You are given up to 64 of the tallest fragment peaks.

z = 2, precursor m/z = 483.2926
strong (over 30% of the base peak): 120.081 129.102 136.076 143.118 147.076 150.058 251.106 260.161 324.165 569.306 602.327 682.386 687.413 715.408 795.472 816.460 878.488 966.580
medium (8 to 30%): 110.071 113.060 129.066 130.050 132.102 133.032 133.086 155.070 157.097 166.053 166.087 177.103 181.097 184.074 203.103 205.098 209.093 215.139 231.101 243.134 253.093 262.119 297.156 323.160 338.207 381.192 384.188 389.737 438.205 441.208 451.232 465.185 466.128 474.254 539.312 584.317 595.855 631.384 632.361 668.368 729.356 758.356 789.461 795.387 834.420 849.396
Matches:
- GLILKDHGI | 0.99
Monoisotopic mass: 964.5706 Da; Precursor error: +0.1 ppm; Share of listed intensity explained: 19%; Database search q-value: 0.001; Species: Homo sapiens; Residues the ladder does not order: G1-L2, D6-G8
Annotation:
m/z 132.102: y1
m/z 441.208: y4
m/z 569.306: y5
m/z 682.386: y6
m/z 795.472: y7
m/z 816.460: b8-H2O
m/z 143.118: a2
m/z 110.071: immonium H

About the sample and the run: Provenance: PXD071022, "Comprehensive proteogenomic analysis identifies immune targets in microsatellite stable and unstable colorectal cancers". Sample species: Homo sapiens. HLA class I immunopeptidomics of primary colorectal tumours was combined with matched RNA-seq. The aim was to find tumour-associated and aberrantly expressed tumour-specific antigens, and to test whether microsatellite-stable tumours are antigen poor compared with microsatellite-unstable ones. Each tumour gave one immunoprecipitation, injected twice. Sample details: material: primary tumor tissue (colon); clinical group: mucinous adenocarcinoma; extract: HLA class I peptides (W6/32 immunoprecipitation). These are peptides measured without any protease digest. Data were collected on Orbitrap Ascend.